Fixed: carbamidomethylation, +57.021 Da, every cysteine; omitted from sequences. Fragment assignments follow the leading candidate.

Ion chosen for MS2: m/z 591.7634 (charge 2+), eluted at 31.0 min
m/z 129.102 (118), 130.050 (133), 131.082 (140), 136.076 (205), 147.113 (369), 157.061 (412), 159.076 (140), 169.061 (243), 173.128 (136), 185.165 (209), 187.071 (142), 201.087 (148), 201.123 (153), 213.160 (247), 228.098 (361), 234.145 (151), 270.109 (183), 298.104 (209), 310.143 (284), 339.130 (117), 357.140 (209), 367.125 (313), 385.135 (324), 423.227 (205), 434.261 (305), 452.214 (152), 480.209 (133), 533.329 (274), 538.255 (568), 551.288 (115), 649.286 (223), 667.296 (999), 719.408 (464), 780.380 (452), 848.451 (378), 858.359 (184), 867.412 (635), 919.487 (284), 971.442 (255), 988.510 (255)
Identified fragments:
147.113 y1
310.143 y2
423.227 y3
538.255 y4
667.296 y5
780.380 y6
867.412 y7
187.071 b2
129.102 y1-H2O
649.286 y5-H2O
169.061 b2-H2O
298.104 b3-H2O
385.135 b4-H2O
159.076 a2
173.128 internal SL-CO
201.123 internal SL
Plausible peptides:
* EGESLEDLM[Dioxidation]K (prob. 0.90)
Modifications: dioxidation on M9; Chemical formula: C47H79N11O22S; Calculated monoisotopic mass: 1181.5122 Da; Precursor error: +0.1 ppm; Share of listed intensity explained: 48%; Bonds covered: 8 of 9; Taxon: Homo sapiens; Observed mass: 1181.512 Da; Residues whose order the peaks leave open: E1-G2

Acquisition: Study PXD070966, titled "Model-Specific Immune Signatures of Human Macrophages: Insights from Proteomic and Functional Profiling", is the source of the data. Sampled organism(s): Homo sapiens. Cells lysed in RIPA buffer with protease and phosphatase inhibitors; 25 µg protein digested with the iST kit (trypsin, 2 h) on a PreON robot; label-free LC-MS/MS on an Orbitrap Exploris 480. Sample conditions: material: PBMC-derived macrophages; treatment: IFN-gamma; dose: 10 ng/mL; time: 48 h; medium: RPMI-1640 with 5% human serum and M-CSF. Protease used: trypsin. MS/MS on Orbitrap Exploris 480, fragmentation by HCD.